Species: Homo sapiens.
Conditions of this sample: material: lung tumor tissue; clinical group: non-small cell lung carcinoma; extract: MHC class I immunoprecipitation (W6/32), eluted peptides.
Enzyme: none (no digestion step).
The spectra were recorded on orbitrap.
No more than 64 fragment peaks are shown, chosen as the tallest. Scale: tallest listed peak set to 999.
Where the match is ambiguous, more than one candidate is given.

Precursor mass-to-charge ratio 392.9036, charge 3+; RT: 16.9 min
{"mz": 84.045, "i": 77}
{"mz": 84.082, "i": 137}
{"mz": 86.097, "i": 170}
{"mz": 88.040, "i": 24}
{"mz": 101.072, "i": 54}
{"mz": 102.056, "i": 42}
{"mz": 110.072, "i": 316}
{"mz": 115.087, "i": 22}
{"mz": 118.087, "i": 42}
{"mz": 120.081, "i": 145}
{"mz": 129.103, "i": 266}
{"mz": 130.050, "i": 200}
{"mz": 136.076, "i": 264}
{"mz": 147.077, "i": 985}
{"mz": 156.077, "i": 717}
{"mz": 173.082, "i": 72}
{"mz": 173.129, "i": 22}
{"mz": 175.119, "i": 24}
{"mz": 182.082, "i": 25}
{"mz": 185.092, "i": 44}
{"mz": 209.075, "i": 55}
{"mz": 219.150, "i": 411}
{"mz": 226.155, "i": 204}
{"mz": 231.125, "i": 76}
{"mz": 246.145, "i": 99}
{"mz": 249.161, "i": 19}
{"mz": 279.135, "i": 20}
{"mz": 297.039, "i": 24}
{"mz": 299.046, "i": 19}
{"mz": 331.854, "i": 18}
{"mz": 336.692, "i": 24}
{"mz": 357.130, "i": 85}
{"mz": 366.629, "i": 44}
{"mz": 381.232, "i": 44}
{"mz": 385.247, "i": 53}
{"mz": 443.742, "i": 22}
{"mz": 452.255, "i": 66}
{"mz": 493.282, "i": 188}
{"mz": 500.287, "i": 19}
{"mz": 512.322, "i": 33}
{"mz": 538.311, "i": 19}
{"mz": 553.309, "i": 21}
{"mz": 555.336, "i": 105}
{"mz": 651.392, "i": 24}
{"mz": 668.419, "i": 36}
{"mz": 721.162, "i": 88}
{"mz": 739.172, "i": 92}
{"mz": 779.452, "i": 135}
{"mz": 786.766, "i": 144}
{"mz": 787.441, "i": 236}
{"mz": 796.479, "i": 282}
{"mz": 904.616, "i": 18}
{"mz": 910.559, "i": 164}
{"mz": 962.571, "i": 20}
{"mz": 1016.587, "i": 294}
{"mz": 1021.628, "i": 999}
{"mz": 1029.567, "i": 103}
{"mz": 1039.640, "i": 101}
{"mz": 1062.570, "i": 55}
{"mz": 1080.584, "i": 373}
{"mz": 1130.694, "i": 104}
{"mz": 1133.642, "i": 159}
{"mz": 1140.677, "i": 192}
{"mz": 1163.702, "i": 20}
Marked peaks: E-H2O immonium = 84.05 | K-NH3 immonium = 84.08 | L/I immonium = 86.10 | Q immonium = 101.07 | E immonium = 102.06 | H immonium = 110.07 | y(1) = 156.08 | RIEI internal = 512.32 | b(4)-NH3 = 538.31 | b(4) = 555.34 | b(5)-NH3 = 651.39 | b(5) = 668.42 | b(6)-NH3 = 779.45 | b(6) = 796.48 | b(8) = 1021.63
Candidate: RRIEIQPKH, near certain, 99%
Formula: C51H89N19O13 | Theoretical neutral mass: 1175.6887 Da | Precursor mass error: +0.2 ppm | Bonds covered: 4 of 8 | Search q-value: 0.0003 | Observed mass: 1175.689 Da | Order not shown by the fragments: R1-E4, P7-K8